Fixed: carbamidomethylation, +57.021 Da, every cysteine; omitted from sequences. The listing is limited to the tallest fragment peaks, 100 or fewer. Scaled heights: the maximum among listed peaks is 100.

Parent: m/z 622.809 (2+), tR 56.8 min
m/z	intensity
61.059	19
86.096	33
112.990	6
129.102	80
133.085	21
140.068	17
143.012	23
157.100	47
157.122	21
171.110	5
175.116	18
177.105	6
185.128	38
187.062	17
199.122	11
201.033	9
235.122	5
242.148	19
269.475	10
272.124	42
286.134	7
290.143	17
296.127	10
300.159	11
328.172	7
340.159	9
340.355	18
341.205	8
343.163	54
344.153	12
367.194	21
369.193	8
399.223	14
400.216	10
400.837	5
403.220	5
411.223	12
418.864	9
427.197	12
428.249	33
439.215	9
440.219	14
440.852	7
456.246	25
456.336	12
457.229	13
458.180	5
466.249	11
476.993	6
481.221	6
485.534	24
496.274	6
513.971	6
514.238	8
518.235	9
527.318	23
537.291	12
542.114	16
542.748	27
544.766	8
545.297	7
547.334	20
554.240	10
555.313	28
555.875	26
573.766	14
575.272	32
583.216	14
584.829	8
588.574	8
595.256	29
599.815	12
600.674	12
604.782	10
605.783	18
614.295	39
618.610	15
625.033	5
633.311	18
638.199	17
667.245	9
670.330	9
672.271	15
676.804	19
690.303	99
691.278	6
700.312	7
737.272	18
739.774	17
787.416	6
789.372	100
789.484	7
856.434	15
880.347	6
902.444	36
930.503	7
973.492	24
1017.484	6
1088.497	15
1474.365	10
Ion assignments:
175.12 → y1 +R
290.14 → y2 +D
575.27 → y5 +GDL
690.30 → y6 +D
789.37 → y7 +V
902.44 → y8 +L
973.49 → y9 +A
544.77 → y10^2 +D
157.10 → b2 +GV
272.12 → b3 +D
343.16 → b4 +A
456.25 → b5 +L
555.31 → b6 +V
670.33 → b7 +D
129.10 → a2
428.25 → a5
527.32 → a6
614.30 → prec-NH3^2
399.22 → int(VDAL)
86.10 → immonium L/I
What it could be: {"GVDALVDGDLDR": 0.99}
Mods: none
Elemental formula: C51H85N15O21
Order taken from the database: G1-V2, G8-L10

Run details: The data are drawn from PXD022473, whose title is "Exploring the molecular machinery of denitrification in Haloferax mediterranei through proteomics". Sample: Haloferax mediterranei ATCC 33500. The protease used was trypsin. Fragment ions were generated by CID.